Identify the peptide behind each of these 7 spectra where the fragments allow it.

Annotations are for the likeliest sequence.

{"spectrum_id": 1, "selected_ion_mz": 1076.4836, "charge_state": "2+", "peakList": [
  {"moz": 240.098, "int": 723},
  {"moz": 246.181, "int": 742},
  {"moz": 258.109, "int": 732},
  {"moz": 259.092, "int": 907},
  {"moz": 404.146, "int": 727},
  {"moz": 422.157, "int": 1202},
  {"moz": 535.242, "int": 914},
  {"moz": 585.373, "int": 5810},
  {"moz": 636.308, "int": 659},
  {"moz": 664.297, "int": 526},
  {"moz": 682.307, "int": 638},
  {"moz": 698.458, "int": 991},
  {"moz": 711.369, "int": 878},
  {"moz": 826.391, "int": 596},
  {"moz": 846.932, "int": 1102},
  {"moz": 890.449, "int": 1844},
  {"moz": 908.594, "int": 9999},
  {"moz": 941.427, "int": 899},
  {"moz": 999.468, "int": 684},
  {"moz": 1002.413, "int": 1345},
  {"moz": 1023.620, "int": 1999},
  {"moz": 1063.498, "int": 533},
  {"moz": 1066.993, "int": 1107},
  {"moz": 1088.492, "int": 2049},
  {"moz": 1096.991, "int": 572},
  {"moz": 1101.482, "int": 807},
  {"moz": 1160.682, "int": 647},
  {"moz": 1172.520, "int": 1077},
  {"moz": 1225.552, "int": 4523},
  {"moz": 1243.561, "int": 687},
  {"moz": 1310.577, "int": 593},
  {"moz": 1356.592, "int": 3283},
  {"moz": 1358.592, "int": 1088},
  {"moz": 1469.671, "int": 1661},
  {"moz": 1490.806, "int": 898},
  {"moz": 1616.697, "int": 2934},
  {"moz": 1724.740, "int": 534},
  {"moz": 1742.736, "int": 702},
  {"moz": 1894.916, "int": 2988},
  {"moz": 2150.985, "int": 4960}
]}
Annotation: 246.181 [y2], 711.369 [y7], 826.391 [y8], 941.427 [y9], 1088.492 [y10], 1225.552 [y11], 1356.592 [y12], 1469.671 [y13], 259.092 [b2], 422.157 [b3], 535.242 [b4], 682.307 [b5], 1063.498 [b8], 1742.736 [b15], 404.146 [b3-H2O], 664.297 [b5-H2O], 1724.740 [b15-H2O], 1066.993 [p-H2O^2], 2150.985 [p]
Best hit: EEYLFLMHFDDASSGYVK isolated at M+1, 90%
Modifications: none
Taxon: Saccharomyces cerevisiae
Order not shown by the fragments: A12-G15, V17-K18

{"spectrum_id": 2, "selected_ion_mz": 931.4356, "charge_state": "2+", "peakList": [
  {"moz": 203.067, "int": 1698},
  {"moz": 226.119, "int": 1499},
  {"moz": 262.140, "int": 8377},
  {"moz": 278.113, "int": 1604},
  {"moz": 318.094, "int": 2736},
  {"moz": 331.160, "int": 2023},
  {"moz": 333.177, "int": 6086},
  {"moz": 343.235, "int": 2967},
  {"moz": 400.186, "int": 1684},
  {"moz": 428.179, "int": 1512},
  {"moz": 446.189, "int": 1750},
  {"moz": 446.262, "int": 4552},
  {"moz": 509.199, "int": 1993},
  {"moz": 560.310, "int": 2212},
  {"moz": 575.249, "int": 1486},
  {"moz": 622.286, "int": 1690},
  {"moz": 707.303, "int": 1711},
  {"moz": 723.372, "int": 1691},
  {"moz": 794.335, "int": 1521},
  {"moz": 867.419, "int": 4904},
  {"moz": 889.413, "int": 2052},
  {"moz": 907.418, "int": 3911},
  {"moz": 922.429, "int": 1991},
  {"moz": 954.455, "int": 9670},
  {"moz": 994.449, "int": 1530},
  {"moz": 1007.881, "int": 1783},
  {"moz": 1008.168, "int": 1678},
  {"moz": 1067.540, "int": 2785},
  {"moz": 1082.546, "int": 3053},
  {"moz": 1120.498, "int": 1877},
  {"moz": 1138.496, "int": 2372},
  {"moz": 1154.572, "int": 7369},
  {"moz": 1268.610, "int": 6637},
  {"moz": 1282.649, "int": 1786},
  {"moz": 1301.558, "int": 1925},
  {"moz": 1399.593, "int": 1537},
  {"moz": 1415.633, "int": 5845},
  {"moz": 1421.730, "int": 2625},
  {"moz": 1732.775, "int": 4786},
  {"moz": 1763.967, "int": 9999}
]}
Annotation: 262.140 [y2], 333.177 [y3], 446.262 [y4], 560.310 [y5], 723.372 [y6], 867.419 [y8], 954.455 [y9], 1067.540 [y10], 1154.572 [y11], 1268.610 [y12], 1732.775 [y16], 331.160 [b3], 446.189 [b4], 707.303 [b6], 794.335 [b7], 907.418 [b8], 994.449 [b9], 1138.496 [b11], 1301.558 [b12], 428.179 [b4-H2O], 575.249 [b5-H2O], 889.413 [b8-H2O], 1120.498 [b11-H2O], 922.429 [p-NH3^2], 203.067 [internal-SD], 278.113 [internal-YN], 318.094 [internal-SDD]
Best hit: KSDDFNSLSGSYNLADK isolated at M+1, 99%
Modifications: none
Taxon: Saccharomyces cerevisiae
Order not shown by the fragments: S2-D3, G10-S11, D16-K17

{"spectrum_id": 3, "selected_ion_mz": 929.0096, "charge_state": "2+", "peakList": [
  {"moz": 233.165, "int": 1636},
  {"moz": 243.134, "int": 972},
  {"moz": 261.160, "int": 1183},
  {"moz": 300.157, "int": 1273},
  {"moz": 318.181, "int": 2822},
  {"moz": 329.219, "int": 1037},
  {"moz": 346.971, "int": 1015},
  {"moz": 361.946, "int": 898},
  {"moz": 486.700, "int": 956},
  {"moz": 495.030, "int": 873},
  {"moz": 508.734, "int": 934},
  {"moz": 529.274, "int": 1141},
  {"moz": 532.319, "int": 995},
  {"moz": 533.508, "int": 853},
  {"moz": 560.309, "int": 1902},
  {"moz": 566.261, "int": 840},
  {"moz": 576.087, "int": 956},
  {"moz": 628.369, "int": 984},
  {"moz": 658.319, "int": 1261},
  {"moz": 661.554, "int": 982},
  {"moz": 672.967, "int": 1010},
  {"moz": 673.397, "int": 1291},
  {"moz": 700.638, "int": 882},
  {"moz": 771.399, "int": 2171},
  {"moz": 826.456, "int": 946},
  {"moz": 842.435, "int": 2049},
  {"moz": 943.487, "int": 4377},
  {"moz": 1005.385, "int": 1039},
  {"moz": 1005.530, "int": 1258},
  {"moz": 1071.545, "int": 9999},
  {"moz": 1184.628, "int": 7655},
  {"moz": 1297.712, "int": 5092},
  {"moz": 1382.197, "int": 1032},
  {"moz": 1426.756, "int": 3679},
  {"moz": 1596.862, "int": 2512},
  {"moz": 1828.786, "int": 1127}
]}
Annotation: 529.274 [y5], 658.319 [y6], 771.399 [y7], 842.435 [y8], 943.487 [y9], 1071.545 [y10], 1184.628 [y11], 1297.712 [y12], 1426.756 [y13], 1596.862 [y15], 261.160 [b2], 318.181 [b3], 560.309 [b5], 673.397 [b6], 233.165 [a2], 243.134 [internal-LE], 300.157 [internal-GLE]
Best hit: IFGLELIQTALEIS[Dehydrated]GDR, 45%; or IFGLELIQTALEISGD[Dehydrated]R, 35%; or something else, 20%
Positional isomers that this scan does not fully resolve.
Taxon: Saccharomyces cerevisiae

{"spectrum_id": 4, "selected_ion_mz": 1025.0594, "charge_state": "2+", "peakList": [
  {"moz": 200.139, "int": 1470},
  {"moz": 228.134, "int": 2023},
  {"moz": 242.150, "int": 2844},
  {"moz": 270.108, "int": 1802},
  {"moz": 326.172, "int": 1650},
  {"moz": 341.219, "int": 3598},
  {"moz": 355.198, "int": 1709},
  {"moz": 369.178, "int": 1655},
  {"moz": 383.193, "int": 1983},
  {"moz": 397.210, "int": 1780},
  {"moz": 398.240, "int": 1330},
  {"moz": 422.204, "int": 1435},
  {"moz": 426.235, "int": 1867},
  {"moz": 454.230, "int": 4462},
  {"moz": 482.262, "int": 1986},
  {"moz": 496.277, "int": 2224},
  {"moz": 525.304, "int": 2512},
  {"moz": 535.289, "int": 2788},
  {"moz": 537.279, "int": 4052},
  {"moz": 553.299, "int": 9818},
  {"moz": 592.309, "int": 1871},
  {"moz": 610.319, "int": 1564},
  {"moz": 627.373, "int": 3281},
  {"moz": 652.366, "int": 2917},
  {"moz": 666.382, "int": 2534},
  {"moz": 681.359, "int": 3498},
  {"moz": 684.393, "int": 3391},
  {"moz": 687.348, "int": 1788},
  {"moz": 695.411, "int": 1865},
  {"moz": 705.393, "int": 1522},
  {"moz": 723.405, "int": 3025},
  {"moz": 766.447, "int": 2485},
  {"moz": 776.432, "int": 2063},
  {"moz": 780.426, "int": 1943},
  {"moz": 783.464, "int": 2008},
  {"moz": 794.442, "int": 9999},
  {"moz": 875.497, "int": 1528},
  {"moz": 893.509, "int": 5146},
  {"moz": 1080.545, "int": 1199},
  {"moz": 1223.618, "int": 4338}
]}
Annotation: 537.279 [y5], 1223.618 [y11], 228.134 [b2], 341.219 [b3], 695.411 [b7-H2O], 200.139 [a2]
Best hit: NILITSALPYVNNVPHLGN, 90%
Modifications: none
Taxon: Saccharomyces cerevisiae
Order not shown by the fragments: N1-I2, I4-L8, P9-V14, P15-N19

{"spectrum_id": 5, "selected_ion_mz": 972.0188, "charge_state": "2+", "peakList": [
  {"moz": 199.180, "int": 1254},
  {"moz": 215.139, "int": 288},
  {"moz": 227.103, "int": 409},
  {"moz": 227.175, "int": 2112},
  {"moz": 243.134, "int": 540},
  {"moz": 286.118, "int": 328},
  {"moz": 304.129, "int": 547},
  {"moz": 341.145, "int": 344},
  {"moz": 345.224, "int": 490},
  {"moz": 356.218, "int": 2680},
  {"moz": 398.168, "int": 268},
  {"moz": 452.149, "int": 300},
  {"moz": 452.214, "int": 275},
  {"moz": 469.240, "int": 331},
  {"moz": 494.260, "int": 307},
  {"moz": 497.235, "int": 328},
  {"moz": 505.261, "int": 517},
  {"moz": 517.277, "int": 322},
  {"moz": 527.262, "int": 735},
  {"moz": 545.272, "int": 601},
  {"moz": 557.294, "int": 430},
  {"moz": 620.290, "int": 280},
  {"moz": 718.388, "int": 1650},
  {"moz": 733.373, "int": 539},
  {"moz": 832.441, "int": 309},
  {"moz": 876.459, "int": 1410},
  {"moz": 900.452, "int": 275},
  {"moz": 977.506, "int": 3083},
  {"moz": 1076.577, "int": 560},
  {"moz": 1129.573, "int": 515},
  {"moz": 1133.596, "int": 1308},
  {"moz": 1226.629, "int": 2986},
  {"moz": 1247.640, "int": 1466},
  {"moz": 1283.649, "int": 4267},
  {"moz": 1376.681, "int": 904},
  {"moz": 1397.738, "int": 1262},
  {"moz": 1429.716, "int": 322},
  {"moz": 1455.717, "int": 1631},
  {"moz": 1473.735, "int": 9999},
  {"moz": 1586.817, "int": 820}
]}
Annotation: 345.224 [y3], 718.388 [y6], 876.459 [y8], 977.506 [y9], 1076.577 [y10], 1133.596 [y11], 1247.640 [y12], 1376.681 [y13], 1473.735 [y14], 1586.817 [y15], 227.175 [b2], 356.218 [b3], 1455.717 [y14-H2O], 199.180 [a2], 215.139 [internal-LE-CO], 227.103 [internal-PE], 243.134 [internal-LE], 341.145 [internal-PEN], 398.168 [internal-PENG], 497.235 [internal-PENGV]
Best hit: ILELPENGVTGTPFEGLR isolated at M+1, 99%
Modifications: none
Taxon: Saccharomyces cerevisiae
Order not shown by the fragments: G11-T12, P13-E15, G16-R18

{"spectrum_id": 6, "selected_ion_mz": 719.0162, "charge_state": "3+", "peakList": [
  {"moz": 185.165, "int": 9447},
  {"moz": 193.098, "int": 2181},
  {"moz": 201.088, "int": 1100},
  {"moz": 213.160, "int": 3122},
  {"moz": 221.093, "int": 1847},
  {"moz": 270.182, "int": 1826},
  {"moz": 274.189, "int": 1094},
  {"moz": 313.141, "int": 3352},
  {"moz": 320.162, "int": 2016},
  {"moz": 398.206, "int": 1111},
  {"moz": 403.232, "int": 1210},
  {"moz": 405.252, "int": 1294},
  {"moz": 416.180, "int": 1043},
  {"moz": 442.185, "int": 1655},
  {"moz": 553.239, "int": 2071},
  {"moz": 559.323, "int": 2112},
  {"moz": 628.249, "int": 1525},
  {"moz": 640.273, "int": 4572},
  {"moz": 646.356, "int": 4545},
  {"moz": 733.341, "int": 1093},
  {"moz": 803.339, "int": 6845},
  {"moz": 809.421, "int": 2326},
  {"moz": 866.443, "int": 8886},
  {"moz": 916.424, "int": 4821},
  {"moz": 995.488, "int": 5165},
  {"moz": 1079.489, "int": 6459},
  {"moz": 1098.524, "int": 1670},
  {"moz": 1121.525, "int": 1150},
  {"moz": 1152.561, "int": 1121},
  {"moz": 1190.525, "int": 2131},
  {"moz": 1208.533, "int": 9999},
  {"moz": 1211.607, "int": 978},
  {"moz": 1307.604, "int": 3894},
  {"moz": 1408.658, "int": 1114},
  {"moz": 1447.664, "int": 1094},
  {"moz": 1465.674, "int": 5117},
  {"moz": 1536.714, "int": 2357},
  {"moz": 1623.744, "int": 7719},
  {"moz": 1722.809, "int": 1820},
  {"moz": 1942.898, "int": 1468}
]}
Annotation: 416.180 [y4], 553.239 [y5], 640.273 [y6], 803.339 [y7], 916.424 [y8], 1079.489 [y9], 1208.533 [y10], 1307.604 [y11], 1408.658 [y12], 1465.674 [y13], 733.341 [y13^2], 1536.714 [y14], 1623.744 [y15], 1722.809 [y16], 1942.898 [y18], 213.160 [b2], 270.182 [b3], 1190.525 [y10-H2O], 1447.664 [y13-H2O], 185.165 [a2], 193.098 [internal-GY-CO], 221.093 [internal-GY], 320.162 [internal-VGY]
Best hit: LVGYVSAGTVEYLYSHD[Dehydrated]DGK, 45%; or LVGYVSAGTVEYLYSHDD[Dehydrated]GK, 40%; or something else, 15%
Positional isomers that this scan does not fully resolve.
Taxon: Saccharomyces cerevisiae

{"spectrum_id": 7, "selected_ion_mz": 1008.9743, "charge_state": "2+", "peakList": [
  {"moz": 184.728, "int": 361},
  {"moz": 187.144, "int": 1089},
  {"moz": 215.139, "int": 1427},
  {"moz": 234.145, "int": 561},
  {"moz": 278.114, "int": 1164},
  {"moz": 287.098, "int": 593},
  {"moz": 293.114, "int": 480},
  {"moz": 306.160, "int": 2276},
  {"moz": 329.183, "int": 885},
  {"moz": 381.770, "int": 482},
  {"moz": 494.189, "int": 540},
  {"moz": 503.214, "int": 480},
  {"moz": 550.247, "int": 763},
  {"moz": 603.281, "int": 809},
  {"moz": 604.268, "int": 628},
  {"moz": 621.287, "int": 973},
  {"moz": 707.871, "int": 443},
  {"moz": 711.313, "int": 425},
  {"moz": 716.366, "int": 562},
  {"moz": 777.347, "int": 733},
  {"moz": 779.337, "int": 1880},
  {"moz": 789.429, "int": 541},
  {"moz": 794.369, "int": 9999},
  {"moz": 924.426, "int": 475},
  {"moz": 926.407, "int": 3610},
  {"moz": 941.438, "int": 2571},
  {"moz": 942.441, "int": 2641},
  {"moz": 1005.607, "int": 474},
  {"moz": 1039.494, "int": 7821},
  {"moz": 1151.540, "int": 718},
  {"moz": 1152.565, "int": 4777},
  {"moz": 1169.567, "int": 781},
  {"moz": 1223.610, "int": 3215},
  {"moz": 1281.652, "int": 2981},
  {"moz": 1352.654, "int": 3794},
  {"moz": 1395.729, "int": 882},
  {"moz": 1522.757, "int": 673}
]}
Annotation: 306.160 [y2], 779.337 [y7], 926.407 [y8], 1039.494 [y9], 1152.565 [y10], 1223.610 [y11], 1352.654 [y12], 1522.757 [y14], 494.189 [b4], 287.098 [internal-NDG]
Best hit: YTNDGLEAIIFTAEGDMR isolated at M+1, 90%
Modifications: none
Taxon: Saccharomyces cerevisiae
Order not shown by the fragments: Y1-D4, G5-L6, T12-D16, M17-R18

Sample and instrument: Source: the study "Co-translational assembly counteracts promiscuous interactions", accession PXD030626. This sample is of Saccharomyces cerevisiae origin. Peptides were produced with trypsin as the protease. Tandem mass spectra were obtained on Orbitrap Fusion Lumos. The software merged each recognised isotope cluster into one peak at charge 1.